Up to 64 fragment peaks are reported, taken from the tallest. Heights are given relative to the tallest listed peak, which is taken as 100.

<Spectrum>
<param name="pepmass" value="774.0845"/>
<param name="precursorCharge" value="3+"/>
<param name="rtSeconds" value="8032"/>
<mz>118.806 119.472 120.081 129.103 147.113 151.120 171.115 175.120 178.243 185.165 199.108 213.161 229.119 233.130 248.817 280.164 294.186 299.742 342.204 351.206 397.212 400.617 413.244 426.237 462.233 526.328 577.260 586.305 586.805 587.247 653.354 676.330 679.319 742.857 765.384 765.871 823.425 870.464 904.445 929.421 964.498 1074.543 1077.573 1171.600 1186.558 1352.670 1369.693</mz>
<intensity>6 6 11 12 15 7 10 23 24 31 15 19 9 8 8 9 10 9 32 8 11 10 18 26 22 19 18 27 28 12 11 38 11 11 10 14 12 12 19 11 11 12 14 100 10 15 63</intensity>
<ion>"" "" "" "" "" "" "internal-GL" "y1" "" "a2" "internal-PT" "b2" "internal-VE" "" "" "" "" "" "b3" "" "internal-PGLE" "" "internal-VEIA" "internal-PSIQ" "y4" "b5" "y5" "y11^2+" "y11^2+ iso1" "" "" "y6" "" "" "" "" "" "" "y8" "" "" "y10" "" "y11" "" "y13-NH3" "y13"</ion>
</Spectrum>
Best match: IVEIAPSIQPTPGLEVVDATDR
Match confidence: 0.99
Alternative assignments: none found
Mods: none
Chemical formula: C102H170N26O35
Theoretical neutral mass: 2319.2322 Da
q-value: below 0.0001
Protein match: Dihydropyrimidinase 2 (dhp-2, Q18677)
Organism: Caenorhabditis elegans

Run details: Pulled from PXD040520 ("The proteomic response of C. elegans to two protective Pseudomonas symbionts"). Sample source (organism): Caenorhabditis elegans. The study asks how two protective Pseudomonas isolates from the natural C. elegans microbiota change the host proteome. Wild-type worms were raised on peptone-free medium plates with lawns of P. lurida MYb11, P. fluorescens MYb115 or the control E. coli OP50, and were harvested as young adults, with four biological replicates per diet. Digestion of the proteins employed trypsin. Instrument used: Orbitrap Fusion Lumos. Fragmentation used: HCD.